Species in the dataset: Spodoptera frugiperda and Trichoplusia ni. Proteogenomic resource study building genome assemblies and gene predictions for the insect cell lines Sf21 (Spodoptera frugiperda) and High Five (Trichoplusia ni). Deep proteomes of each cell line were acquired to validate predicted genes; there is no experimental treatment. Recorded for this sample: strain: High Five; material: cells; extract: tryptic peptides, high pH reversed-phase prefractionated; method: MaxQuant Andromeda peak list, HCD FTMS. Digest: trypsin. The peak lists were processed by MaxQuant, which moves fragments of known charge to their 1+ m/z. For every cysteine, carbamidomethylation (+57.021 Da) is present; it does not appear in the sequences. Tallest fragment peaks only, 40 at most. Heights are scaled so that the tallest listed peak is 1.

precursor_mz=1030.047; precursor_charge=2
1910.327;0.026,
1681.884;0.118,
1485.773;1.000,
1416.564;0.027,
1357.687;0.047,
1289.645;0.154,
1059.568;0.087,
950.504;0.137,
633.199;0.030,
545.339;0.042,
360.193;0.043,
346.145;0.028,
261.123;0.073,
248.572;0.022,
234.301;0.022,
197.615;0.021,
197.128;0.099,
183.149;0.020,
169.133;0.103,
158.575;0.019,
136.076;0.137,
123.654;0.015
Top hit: LTYPVPVTEWNVDELRK (prob. 90%)
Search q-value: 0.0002
Labelled peaks: y(4) = 545.339, y(10) = 1289.645, y(12) = 1485.773, y(14) = 1681.884, b(2)-H2O = 197.128, b(3)-H2O = 360.193, int YP = 261.123, immonium Y = 136.076